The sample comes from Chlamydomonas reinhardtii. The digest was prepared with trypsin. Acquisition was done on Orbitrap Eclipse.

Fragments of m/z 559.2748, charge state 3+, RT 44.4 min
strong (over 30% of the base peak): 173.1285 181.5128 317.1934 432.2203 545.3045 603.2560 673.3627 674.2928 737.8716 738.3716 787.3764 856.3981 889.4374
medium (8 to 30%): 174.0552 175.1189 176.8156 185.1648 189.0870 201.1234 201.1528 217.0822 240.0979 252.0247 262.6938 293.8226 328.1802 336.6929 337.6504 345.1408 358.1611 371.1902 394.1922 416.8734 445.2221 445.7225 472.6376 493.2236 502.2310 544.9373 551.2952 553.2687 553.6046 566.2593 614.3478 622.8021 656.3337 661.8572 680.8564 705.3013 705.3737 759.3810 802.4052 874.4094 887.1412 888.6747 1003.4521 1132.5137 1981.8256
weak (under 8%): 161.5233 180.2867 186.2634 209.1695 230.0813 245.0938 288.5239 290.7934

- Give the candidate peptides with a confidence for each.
  MRAEDALSEQLDAAR
Confidence: 99%
Also possible: none

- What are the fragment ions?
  {"173.13": "int(LS-CO)", "175.12": "y1", "189.09": "int(SE-CO)", "201.12": "int(LS)", "217.08": "int(SE)", "317.19": "y3", "328.18": "y6-H2O++", "337.65": "b6++", "345.14": "int(SEQ)", "371.19": "int(EQL)", "394.19": "b7++", "432.22": "y4", "445.22": "y8++", "445.72": "y8++ iso1", "493.22": "b9-H2O++", "502.23": "b9++", "545.30": "y5", "553.27": "prec-H2O+++", "553.60": "prec-H2O+++ iso1", "566.26": "b10++", "603.26": "b5", "622.80": "b11++", "656.33": "y6-NH3", "673.36": "y6", "674.29": "b6", "759.38": "a7", "787.38": "b7", "802.41": "y7", "856.40": "b8-H2O", "874.41": "b8", "889.44": "y8", "1003.45": "b9"}

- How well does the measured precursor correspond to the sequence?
  The expected m/z is 559.2738, making the error +1.8 ppm.